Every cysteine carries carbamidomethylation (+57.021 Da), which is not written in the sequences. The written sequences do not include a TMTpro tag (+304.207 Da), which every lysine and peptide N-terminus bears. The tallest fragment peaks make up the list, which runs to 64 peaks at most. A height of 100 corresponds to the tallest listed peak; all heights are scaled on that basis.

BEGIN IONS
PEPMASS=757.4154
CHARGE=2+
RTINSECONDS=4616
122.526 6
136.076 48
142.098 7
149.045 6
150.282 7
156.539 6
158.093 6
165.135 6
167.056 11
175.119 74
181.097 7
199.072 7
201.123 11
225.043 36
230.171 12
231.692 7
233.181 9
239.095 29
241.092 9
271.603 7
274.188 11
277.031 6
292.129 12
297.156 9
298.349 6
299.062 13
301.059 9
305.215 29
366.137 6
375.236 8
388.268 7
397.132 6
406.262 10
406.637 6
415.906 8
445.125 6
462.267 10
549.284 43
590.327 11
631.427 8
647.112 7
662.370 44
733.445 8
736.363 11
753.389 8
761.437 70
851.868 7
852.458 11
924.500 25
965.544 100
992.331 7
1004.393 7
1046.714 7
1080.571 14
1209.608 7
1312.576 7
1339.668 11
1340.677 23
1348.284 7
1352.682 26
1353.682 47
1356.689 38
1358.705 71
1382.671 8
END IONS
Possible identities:
- EDLVYQSTVR (confidence 99%)
Mods: only the fixed ones; Molecular formula: C60[13C]7H109N15[15N]2O22; Calculated monoisotopic mass: 1512.8109 Da; Precursor error: +3.6 ppm; Bonds covered: 9 of 9; Protein: Immunoglobulin superfamily member 21 (Igsf21, M0RAS4); Protein positions: 93-102; Taxon: Rattus norvegicus; Measured neutral mass: 1512.816 Da; Residues whose order the peaks leave open: none
Fragment assignments:
immonium Y 136.076
y1-NH3 158.093
y1 175.119
internal TV 201.123
y2 274.188
internal YQ 292.129
cleaved tag 305.215
y3 375.236
a1 406.262
y4 462.267
b2 549.284
y5 590.327
b3 662.370
a4 733.445
y6-NH3 736.363
y6 753.389
b4 761.437
y7 852.458
b5 924.500
y8 965.544
y9 1080.571

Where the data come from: The sample was sourced from Rattus norvegicus. Experimental condition: material: whole brain. Proteolysis was carried out with trypsin. Data were collected with HCD fragmentation on Orbitrap Fusion.